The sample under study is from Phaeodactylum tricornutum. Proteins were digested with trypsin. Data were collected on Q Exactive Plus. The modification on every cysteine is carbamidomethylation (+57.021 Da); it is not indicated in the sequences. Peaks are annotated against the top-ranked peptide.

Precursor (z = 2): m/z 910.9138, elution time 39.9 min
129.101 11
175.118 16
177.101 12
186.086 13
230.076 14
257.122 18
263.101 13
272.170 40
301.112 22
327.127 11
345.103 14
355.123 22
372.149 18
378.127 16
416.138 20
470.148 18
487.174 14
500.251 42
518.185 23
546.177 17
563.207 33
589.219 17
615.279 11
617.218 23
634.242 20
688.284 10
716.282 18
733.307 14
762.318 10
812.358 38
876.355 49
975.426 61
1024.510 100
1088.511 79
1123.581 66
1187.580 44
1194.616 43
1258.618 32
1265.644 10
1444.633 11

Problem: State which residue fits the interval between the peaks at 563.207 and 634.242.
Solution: Observed difference: 71.035. Matching residue: alanine (A). Residue mass: 71.037.

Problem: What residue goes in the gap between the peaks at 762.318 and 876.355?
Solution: Spacing 114.037 -> asparagine (N), residue mass 114.043.

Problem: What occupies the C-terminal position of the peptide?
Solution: Arginine, R.

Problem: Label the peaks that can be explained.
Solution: y1+ (175.118), int NA (186.086), int DN (230.076), int NAA (257.122), b2+ (263.101), y2+ (272.170), int DNA (301.112), int DDN (345.103), int DNAA (372.149), b3+ (378.127), int DDNA (416.138), y4+ (500.251), b5-NH3+ (546.177), b5+ (563.207), y5+ (615.279), b6-NH3+ (617.218), b6+ (634.242), b7-NH3+ (716.282), b7+ (733.307), y6+ (762.318), y7-CH4SO+ (812.358), y7+ (876.355), y8+ (975.426), y9-CH4SO+ (1024.510), y9+ (1088.511), y10-CH4SO+ (1123.581), y10+ (1187.580), y11-CH4SO+ (1194.616), y11+ (1258.618), y12-CH4SO+ (1265.644)

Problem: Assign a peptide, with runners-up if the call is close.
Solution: FDDNAAVIVNM(ox)DNNPR 0.99

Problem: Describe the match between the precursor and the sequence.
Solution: Theoretical m/z = 910.9152, thus error = -1.6 ppm.